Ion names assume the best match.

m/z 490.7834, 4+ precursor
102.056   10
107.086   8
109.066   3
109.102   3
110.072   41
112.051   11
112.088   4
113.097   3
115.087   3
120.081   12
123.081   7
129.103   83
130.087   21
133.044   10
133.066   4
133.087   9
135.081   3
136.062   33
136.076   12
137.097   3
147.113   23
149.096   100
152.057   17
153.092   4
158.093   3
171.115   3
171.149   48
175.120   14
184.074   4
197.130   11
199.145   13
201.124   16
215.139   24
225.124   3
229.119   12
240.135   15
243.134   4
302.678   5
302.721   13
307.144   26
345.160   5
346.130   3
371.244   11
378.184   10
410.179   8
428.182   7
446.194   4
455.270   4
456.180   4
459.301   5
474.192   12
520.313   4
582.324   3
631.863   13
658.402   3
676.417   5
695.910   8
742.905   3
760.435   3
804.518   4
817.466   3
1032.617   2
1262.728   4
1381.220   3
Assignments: 147.11: y1; 520.31: y4; 676.42: y5; 804.52: y6; 459.30: y7++; 1032.62: y8; 1262.73: y10; 631.86: y10++; 695.91: y11++; 760.44: y12++; 199.15: b2; 129.10: y1-H2O; 130.09: y1-NH3; 171.15: a2; 102.06: immonium E; 112.09: immonium R-NH3; 136.08: immonium Y
Hits: {"VVELEKTEDIKRPYLK": "99%"}
PTMs: none
Molecular formula: C89H150N22O27
Calculated mass: 1959.1041 Da
Bonds covered: 10 of 15
From protein: 60S ribosomal protein L20 (NCU08389, V5IQT8)
Organism: Neurospora crassa
Order not shown by the fragments: E3-L4, T7-E8, P13-L15

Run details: The sample was prepared from Neurospora crassa. Recorded for this sample: strain: FGSC 2489; genotype: wild type; medium: Vogel's salts, pre-grown on 2% sucrose; treatment: glucomannodextrins; dose: 2 mM; time: 2 minute; extract: IMAC phosphopeptide enrichment. The proteins underwent trypsin digestion. Data were collected on Q Exactive.